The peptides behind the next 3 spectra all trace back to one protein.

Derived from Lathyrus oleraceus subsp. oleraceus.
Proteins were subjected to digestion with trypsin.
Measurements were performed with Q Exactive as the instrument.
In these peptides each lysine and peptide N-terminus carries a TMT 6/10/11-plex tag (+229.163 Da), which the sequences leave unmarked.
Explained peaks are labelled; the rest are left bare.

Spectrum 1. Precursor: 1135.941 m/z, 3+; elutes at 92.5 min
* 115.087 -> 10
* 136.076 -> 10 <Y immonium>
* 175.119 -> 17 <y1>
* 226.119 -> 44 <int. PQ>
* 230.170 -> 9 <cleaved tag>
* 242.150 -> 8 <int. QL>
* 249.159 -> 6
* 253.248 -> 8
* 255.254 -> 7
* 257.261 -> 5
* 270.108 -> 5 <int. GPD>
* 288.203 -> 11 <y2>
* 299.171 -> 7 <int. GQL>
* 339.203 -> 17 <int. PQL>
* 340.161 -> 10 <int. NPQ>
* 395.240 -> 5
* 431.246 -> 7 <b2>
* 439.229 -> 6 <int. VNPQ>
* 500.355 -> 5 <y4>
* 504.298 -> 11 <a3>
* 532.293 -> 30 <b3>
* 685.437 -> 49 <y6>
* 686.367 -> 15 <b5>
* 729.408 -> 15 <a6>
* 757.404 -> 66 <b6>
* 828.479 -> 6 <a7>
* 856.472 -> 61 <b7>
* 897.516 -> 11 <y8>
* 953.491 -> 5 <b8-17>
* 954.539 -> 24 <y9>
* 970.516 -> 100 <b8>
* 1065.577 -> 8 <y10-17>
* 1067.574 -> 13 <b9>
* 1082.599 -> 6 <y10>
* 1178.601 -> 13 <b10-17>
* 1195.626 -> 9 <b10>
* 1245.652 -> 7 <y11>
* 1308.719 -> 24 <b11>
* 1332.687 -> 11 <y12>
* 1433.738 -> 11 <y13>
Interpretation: SNTPGAVNPQLYLQFLTSYQGPDGQLVLR (confidence 99%)

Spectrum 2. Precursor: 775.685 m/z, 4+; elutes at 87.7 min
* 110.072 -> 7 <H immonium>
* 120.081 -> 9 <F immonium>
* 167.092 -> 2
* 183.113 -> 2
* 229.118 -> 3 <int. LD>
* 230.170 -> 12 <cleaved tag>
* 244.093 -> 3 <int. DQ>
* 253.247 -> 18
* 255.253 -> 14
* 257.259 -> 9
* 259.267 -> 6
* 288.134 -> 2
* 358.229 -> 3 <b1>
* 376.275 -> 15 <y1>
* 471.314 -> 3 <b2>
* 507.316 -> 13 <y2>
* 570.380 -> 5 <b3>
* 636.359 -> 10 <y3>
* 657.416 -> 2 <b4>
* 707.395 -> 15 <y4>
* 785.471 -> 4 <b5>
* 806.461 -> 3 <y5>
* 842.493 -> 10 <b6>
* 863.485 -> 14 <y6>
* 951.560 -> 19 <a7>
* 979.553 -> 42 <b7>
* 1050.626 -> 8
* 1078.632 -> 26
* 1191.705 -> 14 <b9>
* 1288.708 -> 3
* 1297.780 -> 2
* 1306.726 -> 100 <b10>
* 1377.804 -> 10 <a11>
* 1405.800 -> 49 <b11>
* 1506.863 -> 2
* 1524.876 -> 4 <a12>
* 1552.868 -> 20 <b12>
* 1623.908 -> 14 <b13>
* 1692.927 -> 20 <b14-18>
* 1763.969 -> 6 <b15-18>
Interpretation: QLVSQGHVLDVFASALDQVGVAEMK (confidence 90%)

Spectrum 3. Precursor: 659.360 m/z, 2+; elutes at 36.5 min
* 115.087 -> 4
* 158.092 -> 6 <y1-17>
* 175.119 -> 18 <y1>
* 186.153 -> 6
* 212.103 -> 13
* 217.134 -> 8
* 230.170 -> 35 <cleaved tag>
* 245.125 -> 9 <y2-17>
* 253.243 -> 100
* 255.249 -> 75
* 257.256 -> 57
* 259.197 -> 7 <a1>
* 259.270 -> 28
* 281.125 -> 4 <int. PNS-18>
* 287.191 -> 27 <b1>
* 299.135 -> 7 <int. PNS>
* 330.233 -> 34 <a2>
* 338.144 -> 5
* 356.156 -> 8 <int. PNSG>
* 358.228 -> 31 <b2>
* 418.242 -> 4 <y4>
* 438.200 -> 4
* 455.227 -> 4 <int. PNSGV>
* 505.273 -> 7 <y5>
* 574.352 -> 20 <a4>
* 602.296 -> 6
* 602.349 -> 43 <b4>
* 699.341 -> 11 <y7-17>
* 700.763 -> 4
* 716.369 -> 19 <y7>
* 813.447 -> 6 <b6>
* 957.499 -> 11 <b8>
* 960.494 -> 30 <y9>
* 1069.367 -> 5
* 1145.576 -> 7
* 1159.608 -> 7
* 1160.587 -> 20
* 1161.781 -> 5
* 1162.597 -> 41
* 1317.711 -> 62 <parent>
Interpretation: GAPFPNSGVSR (confidence 99%)

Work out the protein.
Protein transport protein SEC23 (KIW84_052933, A0A9D4WRD7, Pisum sativum).

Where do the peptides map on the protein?
GAPFPNSGVSR (216-226), QLVSQGHVLDVFASALDQVGVAEMK (335-359), SNTPGAVNPQLYLQFLTSYQGPDGQLVLR (466-494).

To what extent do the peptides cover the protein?
65 of the 761 residues, or 9%.